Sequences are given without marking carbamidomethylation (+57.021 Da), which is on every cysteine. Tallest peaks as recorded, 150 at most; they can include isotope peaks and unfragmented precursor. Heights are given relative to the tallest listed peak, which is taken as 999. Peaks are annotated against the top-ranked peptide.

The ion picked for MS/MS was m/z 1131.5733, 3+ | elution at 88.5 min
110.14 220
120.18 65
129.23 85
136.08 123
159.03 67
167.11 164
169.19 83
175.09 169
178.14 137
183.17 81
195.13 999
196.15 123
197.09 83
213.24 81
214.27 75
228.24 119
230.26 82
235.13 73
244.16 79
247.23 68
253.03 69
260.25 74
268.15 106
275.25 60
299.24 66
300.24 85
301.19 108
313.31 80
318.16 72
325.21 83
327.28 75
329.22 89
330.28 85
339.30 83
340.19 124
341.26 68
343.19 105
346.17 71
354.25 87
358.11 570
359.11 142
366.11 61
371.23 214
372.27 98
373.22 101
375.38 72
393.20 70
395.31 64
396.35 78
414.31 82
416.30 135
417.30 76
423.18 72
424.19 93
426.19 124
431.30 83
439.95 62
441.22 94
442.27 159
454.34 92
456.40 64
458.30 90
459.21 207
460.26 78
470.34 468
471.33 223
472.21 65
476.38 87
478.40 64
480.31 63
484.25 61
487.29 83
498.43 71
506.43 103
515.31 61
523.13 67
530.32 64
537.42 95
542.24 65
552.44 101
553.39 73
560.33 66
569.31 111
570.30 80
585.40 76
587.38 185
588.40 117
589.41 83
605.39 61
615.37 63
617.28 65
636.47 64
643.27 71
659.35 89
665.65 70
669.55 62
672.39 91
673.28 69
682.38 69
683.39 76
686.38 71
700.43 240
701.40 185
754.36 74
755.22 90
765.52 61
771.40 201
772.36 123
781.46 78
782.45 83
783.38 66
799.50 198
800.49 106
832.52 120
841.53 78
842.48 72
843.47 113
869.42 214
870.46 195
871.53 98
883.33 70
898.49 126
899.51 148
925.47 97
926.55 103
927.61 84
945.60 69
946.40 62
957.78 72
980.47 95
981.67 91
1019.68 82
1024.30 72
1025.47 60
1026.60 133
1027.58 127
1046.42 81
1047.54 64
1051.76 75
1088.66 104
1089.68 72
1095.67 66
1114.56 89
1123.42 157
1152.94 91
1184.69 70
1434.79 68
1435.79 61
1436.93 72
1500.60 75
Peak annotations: y1 +R = 175.09 | y3 +PV = 371.23 | y4 +V = 470.34 | y5 +D = 585.40 | y7 +GE = 771.40 | y10 +VM(ox)A = 1088.66 | b2 +GH = 195.13 | b3 +Y = 358.11 | b4 +T = 459.21 | b4^2+ = 230.26 | b5 +Q = 587.38 | b6 +L = 700.43 | b7 +V = 799.50 | b8 +V = 898.49 | b9 +Q = 1026.60 | y3-17 = 354.25 | y7-17 = 754.36 | b3-18 = 340.19 | b4-18 = 441.22 | b6-18 = 682.38 | b6-17 = 683.39 | b7-18 = 781.46 | a2 = 167.11 | a6 = 672.39 | imm. H = 110.14 | imm. Y = 136.08 | imm. W = 159.03 | b3 iso1 = 359.11 | b4 iso1 = 460.26 | y7 iso1 = 772.36 | b7 iso1 = 800.49 | y10 iso1 = 1089.68
Best hit: GHYTQLVVQPLGWYHDPLTVVM(ox)AGEDVPVR (high, 99%)
Theoretical neutral mass: 3391.7023 Da | Error: -1.3 ppm | Matched intensity: 36% | Cleavages seen: 14 of 29 | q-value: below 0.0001 | Neutral mass: 3391.698 Da | Residues whose order the peaks leave open: G1-H2, P10-V20, V21-A23, G24-E25, P28-V29

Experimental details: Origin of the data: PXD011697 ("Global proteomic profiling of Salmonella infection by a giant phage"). Sample conditions: organism: Salmonella enterica serovar Typhimurium; material: cells; medium: M9CA medium with glucose. The digest was prepared with trypsin. Measured on Orbitrap Fusion Lumos. Fragment tolerance: 0.5 m/z.